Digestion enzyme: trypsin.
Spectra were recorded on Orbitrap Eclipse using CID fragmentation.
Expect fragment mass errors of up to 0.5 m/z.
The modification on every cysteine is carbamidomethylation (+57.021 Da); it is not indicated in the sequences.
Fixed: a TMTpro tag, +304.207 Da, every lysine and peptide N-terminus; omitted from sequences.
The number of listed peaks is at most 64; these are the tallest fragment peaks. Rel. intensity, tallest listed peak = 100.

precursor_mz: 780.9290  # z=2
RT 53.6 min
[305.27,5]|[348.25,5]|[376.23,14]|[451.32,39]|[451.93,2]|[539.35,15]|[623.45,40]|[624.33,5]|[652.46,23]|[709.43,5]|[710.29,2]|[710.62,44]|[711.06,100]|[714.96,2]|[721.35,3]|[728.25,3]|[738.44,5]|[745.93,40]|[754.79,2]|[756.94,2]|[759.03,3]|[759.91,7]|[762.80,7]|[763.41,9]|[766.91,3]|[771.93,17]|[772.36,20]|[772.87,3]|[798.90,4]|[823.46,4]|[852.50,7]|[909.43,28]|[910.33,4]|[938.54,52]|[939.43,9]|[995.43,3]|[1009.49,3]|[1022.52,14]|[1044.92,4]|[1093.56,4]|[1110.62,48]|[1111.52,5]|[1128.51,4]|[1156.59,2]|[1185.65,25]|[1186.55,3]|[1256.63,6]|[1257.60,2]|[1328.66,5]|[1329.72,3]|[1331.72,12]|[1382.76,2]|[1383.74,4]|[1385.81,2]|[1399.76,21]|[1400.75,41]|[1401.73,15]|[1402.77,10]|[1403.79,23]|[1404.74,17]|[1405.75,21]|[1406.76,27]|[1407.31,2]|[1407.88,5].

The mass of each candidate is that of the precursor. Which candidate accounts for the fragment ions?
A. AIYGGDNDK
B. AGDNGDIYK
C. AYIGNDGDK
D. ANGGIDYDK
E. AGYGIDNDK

Which one? C, AYIGNDGDK. Matched ions (b and y): 10 for A, 5 for B, 15 for C, 5 for D and 7 for E.

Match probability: 99%
Peak assignments:
mz,ion
451.32,y1 +K
623.45,y3 +GD
738.44,y4 +D
852.50,y5 +N
909.43,y6 +G
1022.52,y7 +I
1185.65,y8 +Y
376.23,b1 +A
539.35,b2 +Y
652.46,b3 +I
709.43,b4 +G
823.46,b5 +N
938.54,b6 +D
995.43,b7 +G
1110.62,b8 +D
721.35,y4-NH3
1093.56,b8-NH3
348.25,a1
771.93,prec-H2O 2+
624.33,y3 iso1
710.29,b4 iso1
910.33,y6 iso1
939.43,b6 iso1
1111.52,b8 iso1
1186.55,y8 iso1